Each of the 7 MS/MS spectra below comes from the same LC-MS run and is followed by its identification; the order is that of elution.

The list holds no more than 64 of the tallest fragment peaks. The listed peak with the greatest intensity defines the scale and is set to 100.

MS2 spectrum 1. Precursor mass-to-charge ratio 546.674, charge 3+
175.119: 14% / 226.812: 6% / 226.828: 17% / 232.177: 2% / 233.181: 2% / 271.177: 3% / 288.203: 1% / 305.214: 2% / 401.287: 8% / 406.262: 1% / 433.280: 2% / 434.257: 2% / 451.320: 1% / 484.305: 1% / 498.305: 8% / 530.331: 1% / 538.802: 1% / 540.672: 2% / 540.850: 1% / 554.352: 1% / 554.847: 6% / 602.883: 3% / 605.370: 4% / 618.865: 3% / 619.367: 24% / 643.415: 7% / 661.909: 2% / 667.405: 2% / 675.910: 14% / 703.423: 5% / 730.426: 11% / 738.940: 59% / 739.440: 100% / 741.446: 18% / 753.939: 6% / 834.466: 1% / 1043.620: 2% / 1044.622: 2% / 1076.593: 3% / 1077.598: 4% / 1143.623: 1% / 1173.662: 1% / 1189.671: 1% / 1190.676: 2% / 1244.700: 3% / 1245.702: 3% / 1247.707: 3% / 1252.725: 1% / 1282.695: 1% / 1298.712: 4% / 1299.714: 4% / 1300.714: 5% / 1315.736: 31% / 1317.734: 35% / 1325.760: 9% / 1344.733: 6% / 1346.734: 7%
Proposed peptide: (tmtpro)-EK(tmtpro)ELELIR - 0.99
Annotated peaks:
175.119: 14% "y1" / 226.812: 6% "?" / 226.828: 17% "?" / 232.177: 2% "?" / 233.181: 2% "?" / 271.177: 3% "y2-NH3" / 288.203: 1% "y2" / 305.214: 2% "cleaved tag" / 401.287: 8% "y3" / 406.262: 1% "a1" / 433.280: 2% "?" / 434.257: 2% "b1" / 451.320: 1% "?" / 484.305: 1% "?" / 498.305: 8% "b3 2+" / 530.331: 1% "y4" / 538.802: 1% "?" / 540.672: 2% "precursor-H2O 3+" / 540.850: 1% "?" / 554.352: 1% "?" / 554.847: 6% "b4 2+" / 602.883: 3% "y7 2+" / 605.370: 4% "?" / 618.865: 3% "?" / 619.367: 24% "b5 2+" / 643.415: 7% "y5" / 661.909: 2% "?" / 667.405: 2% "?" / 675.910: 14% "b6 2+" / 703.423: 5% "?" / 730.426: 11% "?" / 738.940: 59% "?" / 739.440: 100% "?" / 741.446: 18% "?" / 753.939: 6% "?" / 834.466: 1% "?" / 1043.620: 2% "?" / 1044.622: 2% "?" / 1076.593: 3% "?" / 1077.598: 4% "?" / 1143.623: 1% "?" / 1173.662: 1% "?" / 1189.671: 1% "?" / 1190.676: 2% "?" / 1244.700: 3% "?" / 1245.702: 3% "?" / 1247.707: 3% "?" / 1252.725: 1% "?" / 1282.695: 1% "?" / 1298.712: 4% "?" / 1299.714: 4% "?" / 1300.714: 5% "?" / 1315.736: 31% "?" / 1317.734: 35% "?" / 1325.760: 9% "?" / 1344.733: 6% "?" / 1346.734: 7% "?"

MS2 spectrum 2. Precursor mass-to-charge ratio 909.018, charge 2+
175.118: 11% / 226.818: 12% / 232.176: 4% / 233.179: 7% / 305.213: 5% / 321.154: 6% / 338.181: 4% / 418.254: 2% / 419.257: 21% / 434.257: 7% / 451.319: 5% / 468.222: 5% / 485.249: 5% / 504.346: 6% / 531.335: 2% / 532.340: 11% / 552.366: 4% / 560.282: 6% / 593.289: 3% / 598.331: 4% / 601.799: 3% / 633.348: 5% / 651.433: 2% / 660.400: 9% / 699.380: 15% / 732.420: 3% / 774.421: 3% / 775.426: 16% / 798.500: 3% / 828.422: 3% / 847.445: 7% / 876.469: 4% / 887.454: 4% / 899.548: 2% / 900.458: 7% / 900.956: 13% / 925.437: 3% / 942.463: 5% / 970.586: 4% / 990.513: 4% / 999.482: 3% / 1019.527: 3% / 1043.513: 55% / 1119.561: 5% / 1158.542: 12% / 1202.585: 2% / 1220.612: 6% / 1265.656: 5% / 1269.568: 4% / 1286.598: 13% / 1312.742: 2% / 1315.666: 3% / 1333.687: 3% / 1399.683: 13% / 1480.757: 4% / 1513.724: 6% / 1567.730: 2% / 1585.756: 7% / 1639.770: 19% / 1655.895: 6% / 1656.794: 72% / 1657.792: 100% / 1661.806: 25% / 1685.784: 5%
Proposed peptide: (tmtpro)-EAGAVDATFVTK(tmtpro) - 0.90
Annotated peaks:
175.118: 11% "?" / 226.818: 12% "?" / 232.176: 4% "?" / 233.179: 7% "?" / 305.213: 5% "cleaved tag" / 321.154: 6% "?" / 338.181: 4% "?" / 418.254: 2% "?" / 419.257: 21% "?" / 434.257: 7% "b1" / 451.319: 5% "y1" / 468.222: 5% "?" / 485.249: 5% "?" / 504.346: 6% "?" / 531.335: 2% "?" / 532.340: 11% "?" / 552.366: 4% "y2" / 560.282: 6% "?" / 593.289: 3% "?" / 598.331: 4% "?" / 601.799: 3% "?" / 633.348: 5% "b4" / 651.433: 2% "y3" / 660.400: 9% "?" / 699.380: 15% "?" / 732.420: 3% "b5" / 774.421: 3% "?" / 775.426: 16% "?" / 798.500: 3% "y4" / 828.422: 3% "?" / 847.445: 7% "b6" / 876.469: 4% "?" / 887.454: 4% "?" / 899.548: 2% "y5" / 900.458: 7% "?" / 900.956: 13% "?" / 925.437: 3% "?" / 942.463: 5% "?" / 970.586: 4% "y6" / 990.513: 4% "?" / 999.482: 3% "?" / 1019.527: 3% "b8" / 1043.513: 55% "?" / 1119.561: 5% "?" / 1158.542: 12% "?" / 1202.585: 2% "?" / 1220.612: 6% "?" / 1265.656: 5% "b10" / 1269.568: 4% "?" / 1286.598: 13% "?" / 1312.742: 2% "y10" / 1315.666: 3% "?" / 1333.687: 3% "?" / 1399.683: 13% "?" / 1480.757: 4% "?" / 1513.724: 6% "?" / 1567.730: 2% "?" / 1585.756: 7% "?" / 1639.770: 19% "?" / 1655.895: 6% "?" / 1656.794: 72% "?" / 1657.792: 100% "?" / 1661.806: 25% "?" / 1685.784: 5% "?"
Likely interfering peptide: (tmtpro)-NIQDTNETLFYR (2+, m/z 909.47): y1 175.118, y2 338.181, y3 485.249, b2 532.340, y4 598.331, b3 660.400, y5 699.380, b4 775.426, y6 828.422, b5 876.469, y7 942.463, b6 990.513, y8 1043.513, b7 1119.561, y9 1158.542, y10 1286.598, b9 1333.687, y11 1399.683, b10 1480.757

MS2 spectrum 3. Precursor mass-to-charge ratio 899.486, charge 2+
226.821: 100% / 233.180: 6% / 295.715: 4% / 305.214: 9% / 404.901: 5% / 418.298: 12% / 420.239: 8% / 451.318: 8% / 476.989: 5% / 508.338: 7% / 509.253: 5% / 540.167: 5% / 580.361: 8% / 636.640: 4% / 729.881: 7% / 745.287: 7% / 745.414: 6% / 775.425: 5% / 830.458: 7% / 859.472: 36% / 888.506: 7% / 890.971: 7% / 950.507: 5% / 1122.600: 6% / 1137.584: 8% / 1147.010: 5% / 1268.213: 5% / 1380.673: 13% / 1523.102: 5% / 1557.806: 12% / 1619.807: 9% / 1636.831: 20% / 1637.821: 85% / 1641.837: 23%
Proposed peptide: (tmtpro)-INENLYASTALER - 0.90
Annotated peaks:
226.821: 100% "?" / 233.180: 6% "?" / 295.715: 4% "?" / 305.214: 9% "cleaved tag" / 404.901: 5% "?" / 418.298: 12% "b1" / 420.239: 8% "?" / 451.318: 8% "?" / 476.989: 5% "?" / 508.338: 7% "?" / 509.253: 5% "?" / 540.167: 5% "?" / 580.361: 8% "?" / 636.640: 4% "?" / 729.881: 7% "?" / 745.287: 7% "?" / 745.414: 6% "?" / 775.425: 5% "b4" / 830.458: 7% "?" / 859.472: 36% "?" / 888.506: 7% "b5" / 890.971: 7% "precursor-NH3 2+" / 950.507: 5% "?" / 1122.600: 6% "b7" / 1137.584: 8% "y10" / 1147.010: 5% "?" / 1268.213: 5% "?" / 1380.673: 13% "y12" / 1523.102: 5% "?" / 1557.806: 12% "?" / 1619.807: 9% "?" / 1636.831: 20% "?" / 1637.821: 85% "?" / 1641.837: 23% "?"

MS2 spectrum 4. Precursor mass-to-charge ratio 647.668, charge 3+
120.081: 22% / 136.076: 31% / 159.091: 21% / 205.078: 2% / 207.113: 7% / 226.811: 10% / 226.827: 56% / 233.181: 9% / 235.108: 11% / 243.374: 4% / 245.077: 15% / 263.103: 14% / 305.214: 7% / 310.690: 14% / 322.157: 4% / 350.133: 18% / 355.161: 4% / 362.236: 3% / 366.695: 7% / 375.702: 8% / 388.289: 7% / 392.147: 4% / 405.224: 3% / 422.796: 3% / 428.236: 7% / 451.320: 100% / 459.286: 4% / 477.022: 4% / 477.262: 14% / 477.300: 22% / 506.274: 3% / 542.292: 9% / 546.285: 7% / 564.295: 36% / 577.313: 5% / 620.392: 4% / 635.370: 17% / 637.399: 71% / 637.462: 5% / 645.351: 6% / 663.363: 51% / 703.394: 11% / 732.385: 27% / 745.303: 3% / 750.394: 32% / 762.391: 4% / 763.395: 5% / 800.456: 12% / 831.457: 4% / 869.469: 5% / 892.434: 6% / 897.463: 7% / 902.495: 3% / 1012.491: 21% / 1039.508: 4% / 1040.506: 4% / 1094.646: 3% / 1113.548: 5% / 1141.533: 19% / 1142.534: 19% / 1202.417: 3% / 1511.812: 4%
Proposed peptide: (tmtpro)-GDSVSFDEYWK(tmtpro) - 0.99
Annotated peaks:
120.081: 22% "immonium F" / 136.076: 31% "immonium Y" / 159.091: 21% "immonium W" / 205.078: 2% "?" / 207.113: 7% "internal SF-CO" / 226.811: 10% "?" / 226.827: 56% "?" / 233.181: 9% "?" / 235.108: 11% "internal SF" / 243.374: 4% "?" / 245.077: 15% "internal DE" / 263.103: 14% "internal FD" / 305.214: 7% "cleaved tag" / 310.690: 14% "y2-NH3 2+" / 322.157: 4% "?" / 350.133: 18% "internal SFD" / 355.161: 4% "?" / 362.236: 3% "b1" / 366.695: 7% "?" / 375.702: 8% "?" / 388.289: 7% "?" / 392.147: 4% "internal FDE" / 405.224: 3% "?" / 422.796: 3% "?" / 428.236: 7% "?" / 451.320: 100% "y1" / 459.286: 4% "?" / 477.022: 4% "?" / 477.262: 14% "b2" / 477.300: 22% "?" / 506.274: 3% "?" / 542.292: 9% "?" / 546.285: 7% "b3-H2O" / 564.295: 36% "b3" / 577.313: 5% "?" / 620.392: 4% "?" / 635.370: 17% "a4" / 637.399: 71% "y2" / 637.462: 5% "?" / 645.351: 6% "b4-H2O" / 663.363: 51% "b4" / 703.394: 11% "?" / 732.385: 27% "b5-H2O" / 745.303: 3% "?" / 750.394: 32% "b5" / 762.391: 4% "?" / 763.395: 5% "?" / 800.456: 12% "y3" / 831.457: 4% "?" / 869.469: 5% "a6" / 892.434: 6% "?" / 897.463: 7% "b6" / 902.495: 3% "?" / 1012.491: 21% "b7" / 1039.508: 4% "?" / 1040.506: 4% "?" / 1094.646: 3% "?" / 1113.548: 5% "?" / 1141.533: 19% "b8" / 1142.534: 19% "b8 isotope" / 1202.417: 3% "?" / 1511.812: 4% "?"

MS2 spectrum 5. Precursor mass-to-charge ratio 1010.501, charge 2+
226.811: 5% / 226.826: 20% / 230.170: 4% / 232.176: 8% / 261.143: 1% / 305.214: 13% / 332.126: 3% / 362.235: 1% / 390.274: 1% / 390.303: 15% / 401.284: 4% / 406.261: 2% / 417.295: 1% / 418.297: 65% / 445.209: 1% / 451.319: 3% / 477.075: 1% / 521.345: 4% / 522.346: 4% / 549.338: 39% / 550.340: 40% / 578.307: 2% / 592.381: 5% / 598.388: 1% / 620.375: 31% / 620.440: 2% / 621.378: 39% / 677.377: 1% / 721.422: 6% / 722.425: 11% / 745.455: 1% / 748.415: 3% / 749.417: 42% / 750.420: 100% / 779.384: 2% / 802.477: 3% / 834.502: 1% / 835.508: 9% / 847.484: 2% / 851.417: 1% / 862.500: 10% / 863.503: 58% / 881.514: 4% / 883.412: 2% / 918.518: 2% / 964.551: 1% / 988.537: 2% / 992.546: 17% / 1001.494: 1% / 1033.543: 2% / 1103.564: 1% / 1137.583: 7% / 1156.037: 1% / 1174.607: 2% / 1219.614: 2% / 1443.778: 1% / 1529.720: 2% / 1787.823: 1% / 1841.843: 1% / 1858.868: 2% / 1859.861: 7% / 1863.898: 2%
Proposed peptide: (tmtpro)-GENYDGTTGSFADLLR - 0.90
Annotated peaks:
226.811: 5% "?" / 226.826: 20% "?" / 230.170: 4% "?" / 232.176: 8% "?" / 261.143: 1% "?" / 305.214: 13% "cleaved tag" / 332.126: 3% "?" / 362.235: 1% "b1" / 390.274: 1% "?" / 390.303: 15% "?" / 401.284: 4% "y3" / 406.261: 2% "?" / 417.295: 1% "?" / 418.297: 65% "?" / 445.209: 1% "?" / 451.319: 3% "?" / 477.075: 1% "?" / 521.345: 4% "?" / 522.346: 4% "?" / 549.338: 39% "?" / 550.340: 40% "?" / 578.307: 2% "?" / 592.381: 5% "?" / 598.388: 1% "?" / 620.375: 31% "?" / 620.440: 2% "?" / 621.378: 39% "?" / 677.377: 1% "?" / 721.422: 6% "?" / 722.425: 11% "?" / 745.455: 1% "?" / 748.415: 3% "?" / 749.417: 42% "?" / 750.420: 100% "?" / 779.384: 2% "?" / 802.477: 3% "?" / 834.502: 1% "?" / 835.508: 9% "?" / 847.484: 2% "?" / 851.417: 1% "?" / 862.500: 10% "?" / 863.503: 58% "?" / 881.514: 4% "?" / 883.412: 2% "b5" / 918.518: 2% "?" / 964.551: 1% "?" / 988.537: 2% "?" / 992.546: 17% "?" / 1001.494: 1% "precursor-H2O 2+" / 1033.543: 2% "?" / 1103.564: 1% "?" / 1137.583: 7% "y11" / 1156.037: 1% "?" / 1174.607: 2% "?" / 1219.614: 2% "?" / 1443.778: 1% "?" / 1529.720: 2% "y14" / 1787.823: 1% "?" / 1841.843: 1% "?" / 1858.868: 2% "?" / 1859.861: 7% "?" / 1863.898: 2% "?"

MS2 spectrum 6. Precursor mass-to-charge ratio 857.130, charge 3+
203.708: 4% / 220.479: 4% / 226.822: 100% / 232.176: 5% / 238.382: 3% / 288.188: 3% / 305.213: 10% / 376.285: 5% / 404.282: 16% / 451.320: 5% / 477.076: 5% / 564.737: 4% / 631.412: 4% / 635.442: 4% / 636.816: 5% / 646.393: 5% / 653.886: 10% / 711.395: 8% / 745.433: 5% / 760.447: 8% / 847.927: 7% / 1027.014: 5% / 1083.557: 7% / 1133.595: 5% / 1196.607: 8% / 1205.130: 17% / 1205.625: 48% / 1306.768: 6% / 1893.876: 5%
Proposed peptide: (tmtpro)-VLNEMAADDALSEAVREK(tmtpro) - 0.90
Annotated peaks:
203.708: 4% "?" / 220.479: 4% "?" / 226.822: 100% "?" / 232.176: 5% "?" / 238.382: 3% "?" / 288.188: 3% "?" / 305.213: 10% "cleaved tag" / 376.285: 5% "a1" / 404.282: 16% "b1" / 451.320: 5% "y1" / 477.076: 5% "?" / 564.737: 4% "?" / 631.412: 4% "b3" / 635.442: 4% "?" / 636.816: 5% "?" / 646.393: 5% "?" / 653.886: 10% "y9 2+" / 711.395: 8% "y10 2+" / 745.433: 5% "?" / 760.447: 8% "b4" / 847.927: 7% "?" / 1027.014: 5% "y16 2+" / 1083.557: 7% "y17 2+" / 1133.595: 5% "?" / 1196.607: 8% "?" / 1205.130: 17% "?" / 1205.625: 48% "?" / 1306.768: 6% "y9" / 1893.876: 5% "?"

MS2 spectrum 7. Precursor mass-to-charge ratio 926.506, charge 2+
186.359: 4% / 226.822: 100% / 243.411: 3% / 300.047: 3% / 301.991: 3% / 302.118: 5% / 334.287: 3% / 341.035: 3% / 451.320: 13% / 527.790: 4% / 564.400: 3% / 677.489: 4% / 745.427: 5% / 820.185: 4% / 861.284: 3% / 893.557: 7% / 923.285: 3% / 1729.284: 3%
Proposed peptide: (ac)-MQLNSTEISELIK(tmtpro) - 0.90
Annotated peaks:
186.359: 4% "?" / 226.822: 100% "?" / 243.411: 3% "?" / 300.047: 3% "?" / 301.991: 3% "?" / 302.118: 5% "b2" / 334.287: 3% "?" / 341.035: 3% "?" / 451.320: 13% "y1" / 527.790: 4% "?" / 564.400: 3% "y2" / 677.489: 4% "y3" / 745.427: 5% "?" / 820.185: 4% "?" / 861.284: 3% "?" / 893.557: 7% "y5" / 923.285: 3% "?" / 1729.284: 3% "?"

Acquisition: Protease used: trypsin. Instrument | Orbitrap Fusion Lumos.